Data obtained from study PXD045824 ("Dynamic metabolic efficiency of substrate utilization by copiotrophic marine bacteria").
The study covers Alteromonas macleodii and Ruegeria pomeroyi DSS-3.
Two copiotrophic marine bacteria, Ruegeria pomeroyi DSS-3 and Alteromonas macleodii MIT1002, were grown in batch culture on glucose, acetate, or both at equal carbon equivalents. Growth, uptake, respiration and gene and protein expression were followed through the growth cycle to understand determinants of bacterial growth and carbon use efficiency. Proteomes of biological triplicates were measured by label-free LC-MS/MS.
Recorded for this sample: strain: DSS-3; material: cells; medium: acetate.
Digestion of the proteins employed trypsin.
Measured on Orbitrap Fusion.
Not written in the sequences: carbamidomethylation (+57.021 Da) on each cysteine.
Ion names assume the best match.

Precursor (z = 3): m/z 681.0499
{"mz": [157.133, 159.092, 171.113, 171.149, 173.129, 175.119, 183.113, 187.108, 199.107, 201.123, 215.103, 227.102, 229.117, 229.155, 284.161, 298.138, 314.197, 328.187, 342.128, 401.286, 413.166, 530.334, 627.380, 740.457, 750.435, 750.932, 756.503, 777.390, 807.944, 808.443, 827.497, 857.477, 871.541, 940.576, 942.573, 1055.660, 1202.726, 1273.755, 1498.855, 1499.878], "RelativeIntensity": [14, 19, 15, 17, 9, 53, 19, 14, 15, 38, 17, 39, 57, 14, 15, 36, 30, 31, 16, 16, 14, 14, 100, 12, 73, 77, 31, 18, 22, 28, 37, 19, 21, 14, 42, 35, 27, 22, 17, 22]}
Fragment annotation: {"175.12": "y(1) +R", "401.29": "y(3) +LL", "756.50": "y(6) +KLN", "871.54": "y(7) +D", "942.57": "y(8) +A", "1055.66": "y(9) +L", "1202.73": "y(10) +F", "1273.76": "y(11) +A", "1499.88": "y(13) +PE", "750.44": "y(13)(2+)", "807.94": "y(14)(2+) +D", "857.48": "y(15)(2+) +V", "229.12": "b(2) +LD", "328.19": "b(3) +V", "201.12": "a(2)", "187.11": "internal-DV-CO", "199.11": "internal-PE-CO", "215.10": "internal-DV", "227.10": "internal-PE", "298.14": "internal-PEA", "342.13": "internal-DPE", "413.17": "internal-DPEA", "750.93": "y(13)(2+) iso1", "808.44": "y(14)(2+) iso1"}
Best hit: LDVVDPEAFLADKLNLLR
Est. probability: 99%
Molecular formula: C93H153N23O28; Theoretical neutral mass: 2040.1255 Da; Precursor mass error: +1.1 ppm; Bond coverage: 12 of 17; Residues the ladder does not order: L1-D2, P6-E7, K13-N15